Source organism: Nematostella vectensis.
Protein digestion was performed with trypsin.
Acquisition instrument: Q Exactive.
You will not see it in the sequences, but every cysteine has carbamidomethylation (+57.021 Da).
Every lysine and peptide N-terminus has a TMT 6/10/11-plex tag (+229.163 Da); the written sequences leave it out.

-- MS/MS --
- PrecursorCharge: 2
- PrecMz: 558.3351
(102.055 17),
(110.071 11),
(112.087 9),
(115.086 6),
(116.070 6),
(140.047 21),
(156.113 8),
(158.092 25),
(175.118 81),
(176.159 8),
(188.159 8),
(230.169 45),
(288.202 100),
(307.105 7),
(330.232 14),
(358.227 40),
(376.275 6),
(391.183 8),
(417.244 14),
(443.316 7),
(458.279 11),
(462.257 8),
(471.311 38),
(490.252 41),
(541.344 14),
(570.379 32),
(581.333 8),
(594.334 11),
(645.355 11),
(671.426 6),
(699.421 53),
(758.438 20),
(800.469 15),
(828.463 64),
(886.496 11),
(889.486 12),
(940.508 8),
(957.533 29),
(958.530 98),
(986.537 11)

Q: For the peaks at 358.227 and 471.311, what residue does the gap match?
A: The two peaks differ by 113.084; this matches leucine or isoleucine (L/I), residue mass 113.084.

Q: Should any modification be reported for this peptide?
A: No.

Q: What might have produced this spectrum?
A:
* QIVEELR (0.95)

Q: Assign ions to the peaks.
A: 175.118 -> y1 | 288.202 -> y2 | 417.244 -> y3 | 645.355 -> y5 | 758.438 -> y6 | 358.227 -> b1 | 471.311 -> b2 | 570.379 -> b3 | 699.421 -> b4 | 828.463 -> b5 | 158.092 -> y1-NH3 | 330.232 -> a1 | 443.316 -> a2 | 671.426 -> a4 | 800.469 -> a5 | 102.055 -> immonium E | 112.087 -> immonium R-NH3 | 230.169 -> intact tag

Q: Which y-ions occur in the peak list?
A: y1, y2, y3, y5 and y6.